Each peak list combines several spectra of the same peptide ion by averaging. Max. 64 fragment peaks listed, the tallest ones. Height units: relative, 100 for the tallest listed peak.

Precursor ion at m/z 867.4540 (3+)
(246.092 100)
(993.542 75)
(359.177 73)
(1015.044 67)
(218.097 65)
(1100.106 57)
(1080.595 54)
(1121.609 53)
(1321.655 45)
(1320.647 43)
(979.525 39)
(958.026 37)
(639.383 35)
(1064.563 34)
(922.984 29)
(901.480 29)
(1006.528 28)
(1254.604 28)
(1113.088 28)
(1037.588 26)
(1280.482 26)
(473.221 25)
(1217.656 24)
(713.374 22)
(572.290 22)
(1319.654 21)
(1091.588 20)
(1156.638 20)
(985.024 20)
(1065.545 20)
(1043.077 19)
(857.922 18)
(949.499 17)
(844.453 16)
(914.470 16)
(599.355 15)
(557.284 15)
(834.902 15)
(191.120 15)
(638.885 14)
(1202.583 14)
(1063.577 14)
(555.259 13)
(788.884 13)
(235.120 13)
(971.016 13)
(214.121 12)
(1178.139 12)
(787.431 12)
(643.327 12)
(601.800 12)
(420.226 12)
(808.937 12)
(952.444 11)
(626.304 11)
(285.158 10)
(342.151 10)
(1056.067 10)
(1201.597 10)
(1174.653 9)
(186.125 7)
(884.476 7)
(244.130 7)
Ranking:
#1 NMINVALNNGTLQHPVK[Carbamyl]GVHTGSR: 99%
Modifications: carbamylation on K17
Elemental formula: C109H182N38O34S
Protein match: Small ribosomal subunit protein uS5 (rpsE, P0A7W1)
Protein positions: 70-93
Organism: Escherichia coli
Stretches of unproven order: N1-M2, G10-Q13, P15-V16, G18-V19, T21-R24
Matched peaks:
(246.092 100) "b2"
(993.542 75) "?"
(359.177 73) "b3"
(1015.044 67) "y19(2+)"
(218.097 65) "a2"
(1100.106 57) "?"
(1080.595 54) "y10"
(1121.609 53) "y21(2+)"
(1321.655 45) "?"
(1320.647 43) "?"
(979.525 39) "y18(2+)"
(958.026 37) "?"
(639.383 35) "?"
(1064.563 34) "?"
(922.984 29) "y17(2+)"
(901.480 29) "?"
(1006.528 28) "y19-NH3(2+)"
(1254.604 28) "?"
(1113.088 28) "y21-NH3(2+)"
(1037.588 26) "?"
(1280.482 26) "?"
(473.221 25) "b4"
(1217.656 24) "y11"
(713.374 22) "y7"
(572.290 22) "b5"
(1319.654 21) "?"
(1091.588 20) "?"
(1156.638 20) "?"
(985.024 20) "?"
(1065.545 20) "?"
(1043.077 19) "?"
(857.922 18) "?"
(949.499 17) "?"
(844.453 16) "?"
(914.470 16) "y17-NH3(2+)"
(599.355 15) "?"
(557.284 15) "y5"
(834.902 15) "?"
(191.120 15) "?"
(638.885 14) "?"
(1202.583 14) "?"
(1063.577 14) "y10-NH3"
(555.259 13) "b5-NH3"
(788.884 13) "?"
(235.120 13) "internal HP"
(971.016 13) "y18-NH3(2+)"
(214.121 12) "internal NV"
(1178.139 12) "y22(2+)"
(787.431 12) "?"
(643.327 12) "b6"
(601.800 12) "?"
(420.226 12) "y4"
(808.937 12) "y15(2+)"
(952.444 11) "?"
(626.304 11) "b6-NH3"
(285.158 10) "internal NVA"
(342.151 10) "b3-NH3"
(1056.067 10) "y20-NH3(2+)"
(1201.597 10) "?"
(1174.653 9) "?"
(186.125 7) "internal NV-CO"
(884.476 7) "y8"
(244.130 7) "?"

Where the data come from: Source species: Escherichia coli. MS/MS fragmentation: HCD.